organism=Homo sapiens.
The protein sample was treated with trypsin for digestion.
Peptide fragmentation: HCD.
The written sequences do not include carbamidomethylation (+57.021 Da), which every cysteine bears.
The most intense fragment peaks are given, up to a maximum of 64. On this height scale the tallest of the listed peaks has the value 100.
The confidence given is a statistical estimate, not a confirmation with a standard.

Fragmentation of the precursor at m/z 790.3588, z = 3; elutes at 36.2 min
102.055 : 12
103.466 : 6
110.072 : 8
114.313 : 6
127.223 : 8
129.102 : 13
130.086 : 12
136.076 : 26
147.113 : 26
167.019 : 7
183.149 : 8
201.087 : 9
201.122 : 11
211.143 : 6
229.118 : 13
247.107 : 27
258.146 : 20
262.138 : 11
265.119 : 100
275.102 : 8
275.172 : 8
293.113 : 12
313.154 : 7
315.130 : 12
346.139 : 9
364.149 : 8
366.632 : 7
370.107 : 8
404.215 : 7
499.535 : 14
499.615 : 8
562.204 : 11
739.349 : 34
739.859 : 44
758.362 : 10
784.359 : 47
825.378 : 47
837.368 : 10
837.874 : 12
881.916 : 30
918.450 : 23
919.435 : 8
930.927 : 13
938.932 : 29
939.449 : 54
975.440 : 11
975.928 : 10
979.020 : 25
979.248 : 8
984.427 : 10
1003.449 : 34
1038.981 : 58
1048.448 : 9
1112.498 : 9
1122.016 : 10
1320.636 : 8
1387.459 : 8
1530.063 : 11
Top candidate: EYAENIGDGRSPEFREN[Deamidated]EQK, very likely
Modifications: deamidation on N17 | Formula: C99H149N29O39 | Calculated mass: 2368.0567 Da | Mass error: -0.9 ppm | Intensity explained: 55% | Bonds covered: 9 of 19 | Precursor neutral mass: 2368.055 Da
Peak labels: a2 (265.119), y18²⁺ (1038.981), precursor-H2O³⁺ (784.359), y14²⁺ (825.378), y12²⁺ (739.349), y17²⁺ (1003.449), y15²⁺ (881.916), y16²⁺ (938.932), y1 (147.113), imm. Y (136.076), y2-NH3 (258.146), y1-H2O (129.102), a1 (102.055), b2 (293.113), y1-NH3 (130.086), AEN internal (315.130), b3-H2O (346.139), AE internal (201.087), b2-H2O (275.102), y2 (275.172), b3 (364.149), y3 (404.215)